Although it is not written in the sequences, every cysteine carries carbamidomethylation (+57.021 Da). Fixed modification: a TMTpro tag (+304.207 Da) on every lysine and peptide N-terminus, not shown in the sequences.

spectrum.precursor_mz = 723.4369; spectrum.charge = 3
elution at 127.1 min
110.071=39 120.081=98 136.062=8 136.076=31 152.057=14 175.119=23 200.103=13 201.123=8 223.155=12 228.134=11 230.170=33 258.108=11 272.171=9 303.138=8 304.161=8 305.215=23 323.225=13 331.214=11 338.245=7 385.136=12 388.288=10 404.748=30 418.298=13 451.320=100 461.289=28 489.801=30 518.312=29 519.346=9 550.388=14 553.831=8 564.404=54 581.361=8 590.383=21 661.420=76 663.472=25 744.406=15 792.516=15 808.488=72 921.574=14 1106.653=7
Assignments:
F immonium: 120.081
internal-AQ: 200.103
internal-LGG: 228.134
internal-QE: 258.108
cleaved tag: 305.215
y1: 451.320
b2: 519.346
y2: 564.404
b3: 590.383
b4: 661.420
y3: 663.472
y4: 792.516
b5: 808.488
b6: 921.574
b9: 1106.653
Leading candidate: TIAAFLGGAAAQEVIK (confidence 0.98)
Molecular formula: C87[13C]14H168N20[15N]4O27; Calculated monoisotopic mass: 2167.2862 Da; Cleavages seen: 10 of 15; From protein: NEDD8-activating enzyme E1 regulatory subunit (NAE1, Q13564); Organism: Homo sapiens

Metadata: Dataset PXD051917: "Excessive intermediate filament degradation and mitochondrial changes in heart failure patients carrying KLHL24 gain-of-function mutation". Source species: Homo sapiens. Protease: trypsin. Instrument = Orbitrap Exploris 480; fragmentation = HCD.